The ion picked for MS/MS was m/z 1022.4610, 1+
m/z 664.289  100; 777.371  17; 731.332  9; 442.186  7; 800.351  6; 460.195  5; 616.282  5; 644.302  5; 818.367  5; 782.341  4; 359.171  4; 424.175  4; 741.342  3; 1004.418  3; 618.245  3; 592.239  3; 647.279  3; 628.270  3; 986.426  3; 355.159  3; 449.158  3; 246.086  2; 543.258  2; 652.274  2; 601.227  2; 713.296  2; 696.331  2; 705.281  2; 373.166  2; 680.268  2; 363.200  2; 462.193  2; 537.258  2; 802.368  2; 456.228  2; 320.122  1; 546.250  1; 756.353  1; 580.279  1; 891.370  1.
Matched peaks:
664.29 y6
777.37 y7
246.09 b2
359.17 b3
456.23 b4
543.26 b5
644.30 b6
731.33 b7
818.37 b8
462.19 y4-H2O
800.35 b8-H2O
373.17 int PSTS
460.20 int PSTSS
Assignment: MNIPSTSSW (confidence 0.99)
PTMs: none | Matched intensity: 70% | Bond coverage: 7 of 8 | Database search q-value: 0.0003 | Protein match: Nuclear pore complex protein Nup98-Nup96 (NUP98, P52948)

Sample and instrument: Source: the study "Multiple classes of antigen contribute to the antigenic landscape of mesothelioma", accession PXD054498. Organism: Homo sapiens. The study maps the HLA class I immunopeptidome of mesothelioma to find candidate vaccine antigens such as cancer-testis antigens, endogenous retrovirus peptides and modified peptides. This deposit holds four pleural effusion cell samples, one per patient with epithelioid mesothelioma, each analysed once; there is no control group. The sample: material: pleural effusion cells; clinical group: epithelioid malignant pleural mesothelioma; extract: HLA class I peptides (W6/32 immunoprecipitation). Which protease was used? None; the peptides were measured undigested. Measurements were performed with Bruker Daltonics timsTOF series as the instrument.